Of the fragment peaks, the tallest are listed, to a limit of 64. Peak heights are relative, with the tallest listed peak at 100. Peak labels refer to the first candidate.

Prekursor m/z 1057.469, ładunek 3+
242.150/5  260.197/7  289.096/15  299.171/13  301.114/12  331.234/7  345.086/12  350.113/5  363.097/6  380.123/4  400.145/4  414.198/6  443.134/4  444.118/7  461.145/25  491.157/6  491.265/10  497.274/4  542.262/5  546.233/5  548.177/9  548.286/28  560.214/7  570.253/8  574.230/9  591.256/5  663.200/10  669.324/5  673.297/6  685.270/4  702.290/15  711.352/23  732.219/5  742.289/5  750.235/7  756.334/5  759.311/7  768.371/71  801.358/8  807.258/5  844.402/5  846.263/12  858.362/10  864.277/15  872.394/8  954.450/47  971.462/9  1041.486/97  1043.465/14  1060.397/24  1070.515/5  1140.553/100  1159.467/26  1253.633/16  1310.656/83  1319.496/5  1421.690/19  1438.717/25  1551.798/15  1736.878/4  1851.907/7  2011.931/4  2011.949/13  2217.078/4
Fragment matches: y2 +LK (260.197) | y3 +A (331.234) | y4 +C[Carbamidomethyl] (491.265) | y5 +G (548.286) | y6 +Y (711.352) | y7 +G (768.371) | y8 +W (954.450) | y9 +S (1041.486) | y10 +V (1140.553) | y11 +I (1253.633) | y12 +G (1310.656) | y13 +Q (1438.717) | y14 +L (1551.798) | y16 +GQ (1736.878) | y17 +N[Deamidated] (1851.907) | y18 +C[Carbamidomethyl] (2011.931) | b3 +DSC[Carbamidomethyl] (363.097) | b4 +Q (491.157) | b5 +G (548.177) | b6 +D (663.200) | b7 +S (750.235) | b8 +G (807.258) | b9 +G (864.277) | b11 +PV (1060.397) | b12 +V (1159.467) | b13 +C[Carbamidomethyl] (1319.496) | y13-NH3 (1421.690) | b3-H2O (345.086) | b7-H2O (732.219) | b9-H2O (846.263) | QL internal (242.150) | C[Carbamidomethyl]Q internal (289.096) | GQL internal (299.171) | QGD internal (301.114) | N[Deamidated]GQL internal (414.198) | C[Carbamidomethyl]QGD internal (461.145)
Likeliest peptide: DSC[Carbamidomethyl]QGDSGGPVVC[Carbamidomethyl]N[Deamidated]GQLQGIVSWGYGC[Carbamidomethyl]ALK
Match confidence: 95%
Formula: C132H204N38O47S3 | Calculated monoisotopic mass: 3169.3903 Da | Order not shown by the fragments: D1-C3, P10-V11, G15-Q16, L29-K30

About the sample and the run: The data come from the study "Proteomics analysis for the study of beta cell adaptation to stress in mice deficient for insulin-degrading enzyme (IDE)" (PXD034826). Species: Mus musculus. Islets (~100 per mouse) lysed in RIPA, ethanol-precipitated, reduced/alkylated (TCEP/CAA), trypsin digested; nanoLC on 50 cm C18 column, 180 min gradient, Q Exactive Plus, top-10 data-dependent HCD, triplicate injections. The sample: strain: NOD; material: pancreatic islets. For digestion, trypsin was used. These are deconvoluted peaks, so an ion of higher charge, the precursor included, can appear at its 1+ m/z.